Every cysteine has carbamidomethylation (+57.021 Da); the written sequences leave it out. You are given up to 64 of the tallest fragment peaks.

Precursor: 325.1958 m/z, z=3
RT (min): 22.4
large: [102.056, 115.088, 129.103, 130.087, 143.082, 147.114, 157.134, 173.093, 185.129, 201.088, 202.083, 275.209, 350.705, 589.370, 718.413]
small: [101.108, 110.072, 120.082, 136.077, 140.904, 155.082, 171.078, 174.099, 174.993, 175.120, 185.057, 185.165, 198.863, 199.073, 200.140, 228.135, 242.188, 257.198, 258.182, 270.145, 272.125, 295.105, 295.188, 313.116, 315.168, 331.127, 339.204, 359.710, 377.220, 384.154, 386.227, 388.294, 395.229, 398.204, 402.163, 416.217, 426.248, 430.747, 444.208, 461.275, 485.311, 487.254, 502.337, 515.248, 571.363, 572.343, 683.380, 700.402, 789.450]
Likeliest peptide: LAAESNLKK - firm
Chemical formula: C42H76N12O14
Calculated mass: 972.5604 Da
Mass error: +5.3 ppm
Explained intensity: 59%
Protein: Aldehyde dehydrogenase (NAD(P)(+)) (ALD5, A0A1D8PGT5)
Position in protein: 256-264
Neutral mass: 972.566 Da
Order taken from the database: none
Fragment assignments:
  101.108 K immonium
  102.056 E immonium
  129.103 y1-H2O
  130.087 y1-NH3
  147.114 y1
  157.134 a2
  185.129 b2
  257.198 y2-H2O
  258.182 y2-NH3
  272.125 int. AAE
  275.209 y2
  295.188 y5++
  313.116 int. ESN-H2O
  315.168 int. SNL
  331.127 int. ESN
  350.705 y6-H2O++
  359.710 y6++
  386.227 y7-H2O++
  388.294 y3
  395.229 y7++
  402.163 int. AESN
  430.747 y8++
  444.208 int. ESNL
  485.311 y4-NH3
  502.337 y4
  571.363 y5-H2O
  572.343 y5-NH3
  589.370 y5
  700.402 y6-H2O
  718.413 y6
  789.450 y7

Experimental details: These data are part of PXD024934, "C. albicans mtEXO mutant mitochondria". Taxonomy: Candida albicans. Sample conditions: material: isolated mitochondria; extract: FASP trypsin digest. Enzyme: trypsin. Which instrument and fragmentation? LTQ Orbitrap Elite and HCD.